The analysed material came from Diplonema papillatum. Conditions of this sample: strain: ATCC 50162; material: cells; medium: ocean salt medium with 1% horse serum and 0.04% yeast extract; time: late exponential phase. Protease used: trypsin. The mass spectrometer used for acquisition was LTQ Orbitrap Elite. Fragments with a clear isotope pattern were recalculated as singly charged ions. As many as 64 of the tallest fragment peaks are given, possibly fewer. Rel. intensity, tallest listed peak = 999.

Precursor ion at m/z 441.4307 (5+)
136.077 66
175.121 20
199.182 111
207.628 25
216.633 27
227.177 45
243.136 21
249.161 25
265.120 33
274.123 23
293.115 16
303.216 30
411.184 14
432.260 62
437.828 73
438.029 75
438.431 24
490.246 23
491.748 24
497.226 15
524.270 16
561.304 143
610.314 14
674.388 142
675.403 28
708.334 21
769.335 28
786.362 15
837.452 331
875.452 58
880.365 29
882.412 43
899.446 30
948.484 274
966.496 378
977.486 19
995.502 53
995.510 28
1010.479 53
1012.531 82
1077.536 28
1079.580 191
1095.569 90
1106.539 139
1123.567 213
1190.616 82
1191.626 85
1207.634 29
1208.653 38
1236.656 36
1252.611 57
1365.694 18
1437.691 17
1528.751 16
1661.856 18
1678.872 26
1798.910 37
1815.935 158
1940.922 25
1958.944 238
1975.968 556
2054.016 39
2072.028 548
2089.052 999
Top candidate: IIC[Carbamidomethyl]HLKDDQLEYLEEKR isolated at M+1
Confidence: confident, 99%
Formula: C96H156N26O31S
Intensity explained: 89%
Backbone bonds with an ion: 14 of 16
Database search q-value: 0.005
Protein match: Heat shock protein 90 (HSP-90, Q8I8Z4)
Matched peaks: 175.121 is y1, 303.216 is y2, 432.260 is y3, 216.633 is y3²⁺, 561.304 is y4, 674.388 is y5, 837.452 is y6, 966.496 is y7, 1079.580 is y8, 1207.634 is y9, 1437.691 is y11, 1678.872 is y13, 1815.935 is y14, 1975.968 is y15, 2089.052 is y16, 227.177 is b2, 524.270 is b4, 995.502 is b8, 1123.567 is b9, 1236.656 is b10, 1365.694 is b11, 1528.751 is b12, 207.628 is y3-H2O²⁺, 948.484 is y7-H2O, 1190.616 is y9-NH3, 1661.856 is y13-NH3, 1798.910 is y14-NH3, 1958.944 is y15-NH3, 2072.028 is y16-NH3, 977.486 is b8-H2O, 1106.539 is b9-NH3, 610.314 is b10-NH3²⁺, 199.182 is a2, 1095.569 is a9, 1208.653 is a10, 437.828 is parent-NH3⁵⁺, 243.136 is int(LE), 265.120 is int(EY-CO), 274.123 is int(IC[Carbamidomethyl]), 293.115 is int(EY), 411.184 is int(IC[Carbamidomethyl]H), 136.077 is Y immonium, 438.029 is parent-NH3⁵⁺+i, 1191.626 is y9-NH3+i